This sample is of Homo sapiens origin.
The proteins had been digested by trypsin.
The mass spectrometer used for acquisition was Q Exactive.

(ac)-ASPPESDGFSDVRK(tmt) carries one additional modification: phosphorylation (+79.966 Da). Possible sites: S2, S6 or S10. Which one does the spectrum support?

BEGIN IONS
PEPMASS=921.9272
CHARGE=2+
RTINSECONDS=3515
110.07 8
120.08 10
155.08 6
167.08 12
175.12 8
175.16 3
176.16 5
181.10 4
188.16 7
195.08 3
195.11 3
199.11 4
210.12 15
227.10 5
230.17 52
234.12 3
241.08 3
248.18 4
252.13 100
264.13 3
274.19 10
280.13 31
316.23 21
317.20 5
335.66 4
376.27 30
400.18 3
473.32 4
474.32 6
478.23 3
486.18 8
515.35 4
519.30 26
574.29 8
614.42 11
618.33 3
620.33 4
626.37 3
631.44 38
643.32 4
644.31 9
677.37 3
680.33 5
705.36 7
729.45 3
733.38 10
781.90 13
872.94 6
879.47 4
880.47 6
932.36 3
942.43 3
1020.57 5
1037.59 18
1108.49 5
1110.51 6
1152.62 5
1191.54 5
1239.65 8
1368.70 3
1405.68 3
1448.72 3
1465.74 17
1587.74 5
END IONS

The position is S2, as in (ac)-AS(ph)PPESDGFSDVRK(tmt). S2 accounts for y11^2 at 733.38, y12^2 at 781.90 and y11 at 1465.74, which S6 cannot do. The signal assigned to y7^2 at 519.30, y7 at 1037.59 and y11 at 1465.74 is compatible with S2 and not with S10.

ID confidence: secure, 99%
Annotation:
* 120.08 = imm(F)
* 230.17 = cleaved tag
* 280.13 = b3-98
* 376.27 = y1
* 486.18 = internal PESDG
* 515.35 = y2-17
* 519.30 = y7^2
* 614.42 = y3-17
* 620.33 = y9^2
* 631.44 = y3
* 729.45 = y4-17
* 733.38 = y11^2
* 781.90 = y12^2
* 872.94 = precursor-98^2
* 1020.57 = y7-17
* 1037.59 = y7
* 1152.62 = y8
* 1239.65 = y9
* 1368.70 = y10
* 1448.72 = y11-17
* 1465.74 = y11